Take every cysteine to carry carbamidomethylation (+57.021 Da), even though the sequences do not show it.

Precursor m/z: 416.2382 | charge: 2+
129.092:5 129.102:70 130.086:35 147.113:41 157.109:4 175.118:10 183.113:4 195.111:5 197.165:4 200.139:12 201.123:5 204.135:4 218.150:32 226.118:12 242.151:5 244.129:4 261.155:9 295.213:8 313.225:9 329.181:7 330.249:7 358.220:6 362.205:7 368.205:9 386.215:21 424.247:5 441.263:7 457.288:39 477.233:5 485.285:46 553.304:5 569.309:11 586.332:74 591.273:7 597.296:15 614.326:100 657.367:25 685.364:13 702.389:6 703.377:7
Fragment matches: 147.11 [y1], 218.15 [y2], 386.22 [b4], 485.29 [b5], 614.33 [b6], 685.36 [b7], 129.10 [y1-H2O], 130.09 [y1-NH3], 200.14 [y2-H2O], 201.12 [y2-NH3], 329.18 [y3-H2O], 368.21 [b4-H2O], 597.30 [b6-NH3], 358.22 [a4], 457.29 [a5], 586.33 [a6], 657.37 [a7]
Putative IDs:
1) RGATVEAK [favoured]
2) KAEERAK [outside chance]
Neutral mass: 830.462 Da

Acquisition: Sample organism: Homo sapiens. Conditions of this sample: strain: HEK293T; material: cells; genotype: 3x-FLAG-viperin overexpression; treatment: anti-FLAG pull-down; extract: anti-FLAG immunoprecipitation. For digestion, trypsin was used. The peptide ions were fragmented by HCD; the mass spectrometer was Orbitrap Fusion.